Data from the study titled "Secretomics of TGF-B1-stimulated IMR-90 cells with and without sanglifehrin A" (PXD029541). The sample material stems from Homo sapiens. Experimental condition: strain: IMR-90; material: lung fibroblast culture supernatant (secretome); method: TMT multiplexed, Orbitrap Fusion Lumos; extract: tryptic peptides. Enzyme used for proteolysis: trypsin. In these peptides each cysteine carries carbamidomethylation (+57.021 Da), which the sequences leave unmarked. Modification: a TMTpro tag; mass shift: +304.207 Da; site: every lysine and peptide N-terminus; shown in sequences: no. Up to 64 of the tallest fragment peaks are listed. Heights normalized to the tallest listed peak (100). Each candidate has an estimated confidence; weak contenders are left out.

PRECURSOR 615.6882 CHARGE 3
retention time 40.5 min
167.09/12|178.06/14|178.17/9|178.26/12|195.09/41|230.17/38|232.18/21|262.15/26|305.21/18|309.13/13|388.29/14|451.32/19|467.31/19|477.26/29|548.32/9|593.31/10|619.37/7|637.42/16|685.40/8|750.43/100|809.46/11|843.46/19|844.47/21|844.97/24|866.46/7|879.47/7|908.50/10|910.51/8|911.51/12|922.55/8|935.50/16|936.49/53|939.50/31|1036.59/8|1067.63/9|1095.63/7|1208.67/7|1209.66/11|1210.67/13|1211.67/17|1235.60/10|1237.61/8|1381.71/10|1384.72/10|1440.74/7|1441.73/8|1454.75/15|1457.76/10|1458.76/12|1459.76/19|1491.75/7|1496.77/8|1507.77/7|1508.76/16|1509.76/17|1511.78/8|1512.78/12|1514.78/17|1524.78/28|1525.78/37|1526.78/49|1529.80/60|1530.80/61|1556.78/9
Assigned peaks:
  305.21 cleaved tag
  451.32 y1
  477.26 b2
  548.32 b5²⁺
  619.37 y3-H2O
  750.43 y4
  879.47 y5
  936.49 y6
  1067.63 a5
  1095.63 b5
  1208.67 b6
Proposed peptides:
- GDKGEP(ox)GEK (highly likely, 90%)
Modifications: oxidation on P6 | Chemical formula: C61[13C]21H136N14[15N]6O26 | Theoretical neutral mass: 1844.0461 Da | Error: -1.8 ppm | Bonds covered: 6 of 8 | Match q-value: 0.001 | Source protein: Collagen alpha-2(I) chain (COL1A2, P08123) | Protein positions: 1006-1014 | Species: Homo sapiens